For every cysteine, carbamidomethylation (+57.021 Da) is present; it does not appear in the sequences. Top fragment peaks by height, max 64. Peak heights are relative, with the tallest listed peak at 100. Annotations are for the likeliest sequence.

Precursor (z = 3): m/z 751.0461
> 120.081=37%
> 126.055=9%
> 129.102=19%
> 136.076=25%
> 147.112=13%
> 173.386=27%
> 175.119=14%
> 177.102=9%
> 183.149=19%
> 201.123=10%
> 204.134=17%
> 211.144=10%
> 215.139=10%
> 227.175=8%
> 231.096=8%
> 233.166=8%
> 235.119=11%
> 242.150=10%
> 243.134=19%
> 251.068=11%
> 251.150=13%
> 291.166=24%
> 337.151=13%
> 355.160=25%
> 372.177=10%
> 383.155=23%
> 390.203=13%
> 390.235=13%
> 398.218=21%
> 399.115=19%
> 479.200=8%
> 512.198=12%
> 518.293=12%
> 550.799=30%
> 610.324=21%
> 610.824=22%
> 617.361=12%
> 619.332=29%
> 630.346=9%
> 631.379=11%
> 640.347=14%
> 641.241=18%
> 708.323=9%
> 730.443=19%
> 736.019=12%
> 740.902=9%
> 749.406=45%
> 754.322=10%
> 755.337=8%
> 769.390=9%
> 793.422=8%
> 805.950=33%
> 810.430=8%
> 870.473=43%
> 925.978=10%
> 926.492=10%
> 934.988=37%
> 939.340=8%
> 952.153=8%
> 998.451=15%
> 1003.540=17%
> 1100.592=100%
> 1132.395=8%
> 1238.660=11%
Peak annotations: 147.112 is y1 +K; 204.134 is y2 +G; 291.166 is y3 +S; 390.235 is y4 +V; 518.293 is y5 +Q; 631.379 is y6 +I; 730.443 is y7 +V; 1003.540 is y10 +GES; 1100.592 is y11 +P; 550.799 is y11^2+; 619.332 is y12^2+ +H; 749.406 is y14^2+ +FL; 805.950 is y15^2+ +I; 870.473 is y16^2+ +E; 934.988 is y17^2+ +E; 383.155 is b4; 512.198 is b5 +E; 641.241 is b6 +E; 754.322 is b7 +I; 129.102 is y1-18; 610.324 is y12-18^2+; 925.978 is y17-18^2+; 355.160 is a4; 215.139 is LE-28 internal; 235.119 is HP internal; 242.150 is IQ internal; 243.134 is LE internal; 251.150 is LH internal; 372.177 is LEE internal; 390.203 is EIF internal; 398.218 is FLH internal; 120.081 is immonium F; 610.824 is y12-18^2+ isotope
Match: N(-17.03)GDLEEIFLHPGESVIQVSGK (70%)

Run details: Label-free metaproteomics of stool microbes from healthy volunteers and ulcerative colitis patients, run in parallel with 16S rRNA sequencing, to find proteins differing between the groups. A subset of samples was also enriched with a biotinylated fluorophosphonate probe to profile active serine hydrolases. Sample conditions: organism: human gut microbiota; material: fecal microbes (stool). The peptides result from digestion with trypsin. These are HCD spectra acquired on Orbitrap Fusion.